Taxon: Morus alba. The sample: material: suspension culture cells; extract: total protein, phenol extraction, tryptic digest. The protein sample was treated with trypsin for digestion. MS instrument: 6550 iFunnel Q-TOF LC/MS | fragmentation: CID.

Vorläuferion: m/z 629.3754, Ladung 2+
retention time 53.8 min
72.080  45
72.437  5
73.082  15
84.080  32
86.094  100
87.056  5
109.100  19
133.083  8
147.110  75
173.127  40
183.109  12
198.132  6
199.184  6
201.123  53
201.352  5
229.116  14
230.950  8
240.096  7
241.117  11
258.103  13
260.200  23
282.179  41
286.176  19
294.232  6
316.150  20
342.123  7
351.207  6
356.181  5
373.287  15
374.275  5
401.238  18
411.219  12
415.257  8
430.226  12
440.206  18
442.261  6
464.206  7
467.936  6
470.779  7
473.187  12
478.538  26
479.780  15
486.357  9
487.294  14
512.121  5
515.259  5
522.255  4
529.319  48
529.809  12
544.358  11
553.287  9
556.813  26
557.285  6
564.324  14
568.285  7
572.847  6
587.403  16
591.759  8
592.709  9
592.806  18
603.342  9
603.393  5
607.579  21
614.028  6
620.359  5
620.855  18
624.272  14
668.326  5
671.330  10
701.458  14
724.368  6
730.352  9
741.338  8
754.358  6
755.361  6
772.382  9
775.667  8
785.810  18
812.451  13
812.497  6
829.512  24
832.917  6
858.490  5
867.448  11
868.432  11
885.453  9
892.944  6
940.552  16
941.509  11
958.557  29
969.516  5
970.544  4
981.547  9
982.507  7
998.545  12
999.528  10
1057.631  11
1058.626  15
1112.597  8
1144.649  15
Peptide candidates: unknown